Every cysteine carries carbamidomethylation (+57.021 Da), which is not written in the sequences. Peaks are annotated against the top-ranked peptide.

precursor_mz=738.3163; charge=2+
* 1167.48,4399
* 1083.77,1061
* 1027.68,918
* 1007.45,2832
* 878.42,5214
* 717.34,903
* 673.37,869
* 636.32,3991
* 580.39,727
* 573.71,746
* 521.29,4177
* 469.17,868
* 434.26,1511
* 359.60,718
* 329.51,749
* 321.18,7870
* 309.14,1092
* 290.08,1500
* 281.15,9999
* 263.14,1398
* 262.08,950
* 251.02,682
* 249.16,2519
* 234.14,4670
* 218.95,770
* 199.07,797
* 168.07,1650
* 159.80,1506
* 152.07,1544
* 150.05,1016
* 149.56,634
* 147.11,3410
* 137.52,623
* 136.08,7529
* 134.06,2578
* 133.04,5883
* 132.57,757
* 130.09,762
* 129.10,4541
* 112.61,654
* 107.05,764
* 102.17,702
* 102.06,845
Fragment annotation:
  321.18 y3+
  133.04 a1+
  234.14 y2+
  129.10 y1-H2O+
  147.11 y1+
  290.08 b2+
  262.08 a2+
  102.06 E immonium
  130.09 y1-NH3+
Top hit: CETCGKGFSQSSK 0.90
Mods: only the fixed ones
Calculated mass: 1474.6181 Da
Error: -0.0 ppm
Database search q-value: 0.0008
From protein: Zinc finger protein 227 (ZNF227, Q86WZ6)
Protein positions: 522-534
Order taken from the database: C1-E2, T3-Q10

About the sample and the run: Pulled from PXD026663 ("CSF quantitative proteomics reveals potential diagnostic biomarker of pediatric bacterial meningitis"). Sample species: Homo sapiens. Conditions of this sample: material: cerebrospinal fluid. The proteins were cleaved with trypsin. Mass spectrometer used: Q Exactive. Charge deconvolution was applied to those fragments whose charge was readable.